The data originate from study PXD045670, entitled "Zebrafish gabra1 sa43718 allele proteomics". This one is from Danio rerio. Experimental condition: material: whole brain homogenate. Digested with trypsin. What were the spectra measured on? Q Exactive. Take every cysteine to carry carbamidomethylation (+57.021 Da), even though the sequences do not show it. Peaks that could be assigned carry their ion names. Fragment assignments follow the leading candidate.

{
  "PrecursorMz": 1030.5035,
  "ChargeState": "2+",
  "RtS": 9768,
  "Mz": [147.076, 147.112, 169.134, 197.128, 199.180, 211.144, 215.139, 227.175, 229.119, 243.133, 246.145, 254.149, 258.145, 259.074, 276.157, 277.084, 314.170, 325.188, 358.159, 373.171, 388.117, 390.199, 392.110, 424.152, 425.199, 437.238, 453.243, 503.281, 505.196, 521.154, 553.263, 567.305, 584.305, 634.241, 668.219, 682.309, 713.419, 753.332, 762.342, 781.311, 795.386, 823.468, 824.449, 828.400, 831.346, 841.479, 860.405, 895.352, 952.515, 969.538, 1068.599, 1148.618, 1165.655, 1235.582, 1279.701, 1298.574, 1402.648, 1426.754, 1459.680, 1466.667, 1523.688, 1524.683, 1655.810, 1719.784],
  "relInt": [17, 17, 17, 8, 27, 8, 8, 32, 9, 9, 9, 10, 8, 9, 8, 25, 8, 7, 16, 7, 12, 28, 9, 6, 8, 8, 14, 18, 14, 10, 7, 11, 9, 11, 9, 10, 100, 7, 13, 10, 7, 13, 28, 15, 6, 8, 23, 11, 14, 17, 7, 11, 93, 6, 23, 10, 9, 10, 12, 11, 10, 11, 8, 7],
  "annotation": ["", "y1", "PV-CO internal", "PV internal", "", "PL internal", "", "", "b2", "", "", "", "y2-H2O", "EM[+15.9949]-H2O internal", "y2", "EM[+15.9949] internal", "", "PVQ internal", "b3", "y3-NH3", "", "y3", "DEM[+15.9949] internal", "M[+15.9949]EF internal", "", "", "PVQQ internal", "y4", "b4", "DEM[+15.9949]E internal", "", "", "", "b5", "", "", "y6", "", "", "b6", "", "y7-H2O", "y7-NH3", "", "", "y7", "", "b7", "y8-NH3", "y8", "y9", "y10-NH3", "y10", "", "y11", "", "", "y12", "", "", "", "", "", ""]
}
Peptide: LDEM[+15.9949]EFNPVQQPLLNEK (confidence 99%)
Molecular formula: C90H142N22O31S | Calculated mass: 2058.9932 Da | Measured neutral mass: 2058.992 Da | Residues whose order the peaks leave open: L1-D2, P12-L13
Likely also present: LILPVGPAGGNQM[+15.9949]LEQYDK, charge 2, m/z 1030.03; its peaks: b2 227.175, y4 553.263, y5 682.309, y6 795.386, y11 1298.574, y13 1466.667, y14 1523.688